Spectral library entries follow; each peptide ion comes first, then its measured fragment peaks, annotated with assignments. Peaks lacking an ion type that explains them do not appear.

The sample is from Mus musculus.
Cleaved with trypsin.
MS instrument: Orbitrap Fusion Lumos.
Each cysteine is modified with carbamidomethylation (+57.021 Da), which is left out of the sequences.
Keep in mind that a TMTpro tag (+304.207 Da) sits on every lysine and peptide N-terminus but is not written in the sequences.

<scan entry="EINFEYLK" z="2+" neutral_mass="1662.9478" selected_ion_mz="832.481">
<mass_to_charge>120.08 136.08 305.21 406.26 420.24 434.26 451.32 519.35 547.34 564.40 661.38 727.47 808.45 937.49 1003.58 1100.56</mass_to_charge>
<int>531 623 849 251 119 753 999 143 275 219 362 178 245 294 122 373</int>
<annotation>"imm(F)" "imm(Y)" "cleaved tag" "a1+" "y4-NH3++" "b1+" "y1+" "a2+" "b2+" "y2+" "b3+" "y3+" "b4+" "b5+" "y5+" "b6+"</annotation>
</scan>
Reliability: very high, 99%

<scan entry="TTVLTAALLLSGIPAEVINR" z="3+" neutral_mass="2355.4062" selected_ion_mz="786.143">
<mass_to_charge>169.10 175.12 298.14 397.21 501.31 507.31 588.37 606.38 719.46 781.42 798.45 802.50 820.51 873.54 891.55 911.53 962.58 968.55 1055.58 1075.67 1168.67 1281.75</mass_to_charge>
<int>33 60 113 115 76 53 41 270 247 56 580 748 309 999 340 76 703 307 323 139 214 68</int>
<annotation>"internal PA" "y1+" "internal PAE" "internal PAEV" "y4+" "b2+" "b3-H2O+" "b3+" "b4+" "y7-NH3+" "y7+" "b5-H2O+" "b5+" "b6-H2O+" "b6+" "y8+" "b7+" "y9+" "y10+" "b8+" "y11+" "y12+"</annotation>
</scan>
Reliability: very high, 99%

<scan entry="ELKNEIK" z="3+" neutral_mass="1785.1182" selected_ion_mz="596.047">
<mass_to_charge>305.21 434.26 451.32 547.34 564.40 807.49 1222.73</mass_to_charge>
<int>582 316 999 144 173 229 189</int>
<annotation>"cleaved tag" "b1+" "y1+" "b2+" "y2+" "y4+" "b5+"</annotation>
</scan>
Reliability: very high, 98%

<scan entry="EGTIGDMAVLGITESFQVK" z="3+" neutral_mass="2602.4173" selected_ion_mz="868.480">
<mass_to_charge>120.08 143.12 171.11 213.09 231.10 254.15 272.16 286.14 305.21 434.26 451.32 550.39 574.31 592.33 661.42 677.42 678.45 705.41 762.43 825.51 859.45 877.46 912.55 1008.50 1041.59 1051.54 1079.53 1142.64 1150.61 1178.60 1291.69 1312.74 1348.70</mass_to_charge>
<int>54 36 24 24 39 30 24 36 57 52 482 235 48 186 53 23 110 193 47 82 58 999 84 365 41 34 717 63 31 270 62 28 56</int>
<annotation>"imm(F)" "internal IG-CO" "internal IG" "internal TE-H2O" "internal TE" "internal GTI-H2O" "internal GTI" "internal IGD" "cleaved tag" "b1+" "y1+" "y2+" "b3-H2O+" "b3+" "y3-NH3+" "a4+" "y3+" "b4+" "b5+" "y4+" "b6-H2O+" "b6+" "y5+" "b7+" "y6+" "a8+" "b8+" "y7+" "a9+" "b9+" "b10+" "y9+" "b11+"</annotation>
</scan>
Reliability: very high, 99%

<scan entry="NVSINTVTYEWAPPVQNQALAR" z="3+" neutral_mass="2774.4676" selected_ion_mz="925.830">
<mass_to_charge>136.08 159.09 175.12 216.10 305.21 419.26 518.33 587.35 605.36 718.44 800.44 832.48 915.52 933.53 996.56 1032.60 1076.59 1093.61 1115.64 1164.65 1350.73</mass_to_charge>
<int>392 115 181 68 169 130 127 67 196 219 59 153 124 91 76 62 80 999 70 125 72</int>
<annotation>"imm(Y)" "imm(W)" "y1+" "internal NT" "cleaved tag" "b1+" "b2+" "b3-H2O+" "b3+" "b4+" "y7+" "b5+" "b6-H2O+" "b6+" "y9+" "b7+" "y10-NH3+" "y10+" "b8-H2O+" "y11+" "y12+"</annotation>
</scan>
Reliability: very high, 99%